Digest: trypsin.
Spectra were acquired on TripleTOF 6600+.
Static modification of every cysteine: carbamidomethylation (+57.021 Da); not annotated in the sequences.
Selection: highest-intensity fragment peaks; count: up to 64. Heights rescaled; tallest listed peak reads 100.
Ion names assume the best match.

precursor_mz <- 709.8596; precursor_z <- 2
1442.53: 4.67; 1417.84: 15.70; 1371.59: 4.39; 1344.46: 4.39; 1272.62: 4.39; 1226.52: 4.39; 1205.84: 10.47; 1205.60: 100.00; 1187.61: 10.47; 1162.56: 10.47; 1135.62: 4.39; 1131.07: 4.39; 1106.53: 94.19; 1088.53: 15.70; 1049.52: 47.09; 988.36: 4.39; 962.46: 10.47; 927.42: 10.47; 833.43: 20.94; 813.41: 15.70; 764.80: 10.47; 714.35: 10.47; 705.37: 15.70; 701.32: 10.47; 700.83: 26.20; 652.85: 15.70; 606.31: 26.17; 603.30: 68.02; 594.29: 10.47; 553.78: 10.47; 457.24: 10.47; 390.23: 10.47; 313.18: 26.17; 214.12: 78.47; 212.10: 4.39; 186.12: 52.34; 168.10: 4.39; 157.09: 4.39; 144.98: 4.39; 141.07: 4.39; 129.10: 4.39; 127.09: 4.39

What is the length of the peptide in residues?
It contains 14 residues.

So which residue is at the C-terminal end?
K, lysine.

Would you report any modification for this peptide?
None to report.

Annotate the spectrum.
186.12: a(2)
214.12: b(2)
313.18: b(3)
390.23: y(4)
457.24: b(5)
603.30: y(12)++
606.31: y(6)
705.37: y(7)
714.35: b(7)
813.41: b(8)
833.43: y(8)
962.46: y(9)
1049.52: y(10)
1088.53: y(11)-H2O
1106.53: y(11)
1187.61: y(12)-H2O
1205.60: y(12)
1272.62: b(13)

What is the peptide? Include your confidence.
NVVGSEQVSETAAK
Reliability: confident, 99%

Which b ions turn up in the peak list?
b2, b3, b5, b7, b8 and b13.

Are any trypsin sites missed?
None were missed.